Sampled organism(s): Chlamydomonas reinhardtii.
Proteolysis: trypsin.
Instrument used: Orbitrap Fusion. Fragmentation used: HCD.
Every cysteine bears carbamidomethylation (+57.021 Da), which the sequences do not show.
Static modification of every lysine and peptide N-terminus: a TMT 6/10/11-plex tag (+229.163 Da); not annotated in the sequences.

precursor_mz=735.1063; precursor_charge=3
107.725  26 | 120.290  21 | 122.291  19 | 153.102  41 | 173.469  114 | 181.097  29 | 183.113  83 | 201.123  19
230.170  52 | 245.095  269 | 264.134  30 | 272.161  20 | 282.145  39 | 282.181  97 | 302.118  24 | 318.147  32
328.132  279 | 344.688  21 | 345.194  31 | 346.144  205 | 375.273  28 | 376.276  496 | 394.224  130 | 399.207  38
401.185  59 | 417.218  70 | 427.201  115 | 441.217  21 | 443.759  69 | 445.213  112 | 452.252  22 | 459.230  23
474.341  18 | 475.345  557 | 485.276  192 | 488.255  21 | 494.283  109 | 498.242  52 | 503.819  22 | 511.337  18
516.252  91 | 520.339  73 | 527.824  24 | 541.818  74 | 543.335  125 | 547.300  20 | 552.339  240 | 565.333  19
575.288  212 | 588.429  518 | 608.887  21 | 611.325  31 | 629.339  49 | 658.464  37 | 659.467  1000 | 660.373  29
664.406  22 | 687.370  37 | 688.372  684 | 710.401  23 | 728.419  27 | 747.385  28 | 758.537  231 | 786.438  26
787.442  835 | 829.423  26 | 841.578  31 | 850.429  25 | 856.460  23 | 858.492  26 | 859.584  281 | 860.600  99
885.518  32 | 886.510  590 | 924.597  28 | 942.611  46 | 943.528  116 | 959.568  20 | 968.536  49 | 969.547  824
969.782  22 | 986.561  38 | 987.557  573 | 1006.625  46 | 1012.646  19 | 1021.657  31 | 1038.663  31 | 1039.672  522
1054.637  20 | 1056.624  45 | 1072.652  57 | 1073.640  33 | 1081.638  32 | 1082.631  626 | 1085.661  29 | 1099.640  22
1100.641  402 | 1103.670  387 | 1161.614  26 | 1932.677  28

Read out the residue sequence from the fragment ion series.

Precursor record: m/z 735.1063 | charge 3+ | neutral mass 2202.297 Da.

y-ion series, C-terminus onward, starting at 19.018 (water plus a proton):
y1 376.276: +357.258 = K(+229.16)
y2 475.345: +99.069 = V
y3 588.429: +113.084 = L/I
y4 659.467: +71.038 = A
y5 758.537: +99.070 = V
y6 859.584: +101.047 = T
y7 1006.625: +147.041 = M(+15.99)
y8 1103.670: +97.045 = P
From the end of the y ladder to the whole peptide (MH+): 1099.63 = a gap of unknown composition

Start at 1.007 (a proton) and follow the b series from the N-terminus:
b1 345.194: +344.187 = D with the terminal +229.16
b3 575.288: +230.094 = a mass that would fit E + T, or M + V
b4 688.372: +113.084 = L/I
b5 787.442: +99.070 = V
b6 886.510: +99.068 = V
b7 987.557: +101.047 = T
b8 1100.641: +113.084 = L/I

Partial sequence: D[230.094 Da]LVVTLPM[Oxidation]TVALVK. Leu and Ile weigh the same, so both are written L.

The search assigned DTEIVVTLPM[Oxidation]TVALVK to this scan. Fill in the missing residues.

230.094 = TE (calculated 230.090)
The peptide's calculated mass is 2202.295 Da.

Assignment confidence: very strong, 99%
Matched peaks: int VT-H2O (183.113), int VT (201.123), tag ion (230.170), int PM[Oxidation] (245.095), int TVA (272.161), int PM[Oxidation]T-H2O (328.132), b1 (345.194), int PM[Oxidation]T (346.144), y1 (376.276), int PM[Oxidation]TV (445.213), int TLPM[Oxidation] (459.230), y2 (475.345), int PM[Oxidation]TVA (516.252), y8-CH4SO++ (520.339), y8-H2O++ (543.335), y8++ (552.339), b3 (575.288), y3 (588.429), y9++ (608.887), y4 (659.467), a4 (660.373), b4 (688.372), y5 (758.537), b5 (787.442), y6-H2O (841.578), y6 (859.584), b6 (886.510), a7 (959.568), b7-H2O (969.547), b7 (987.557), y7 (1006.625), y8-CH4SO (1039.672), a8 (1072.652), b8-H2O (1082.631), y8-H2O (1085.661), b8 (1100.641), y8 (1103.670)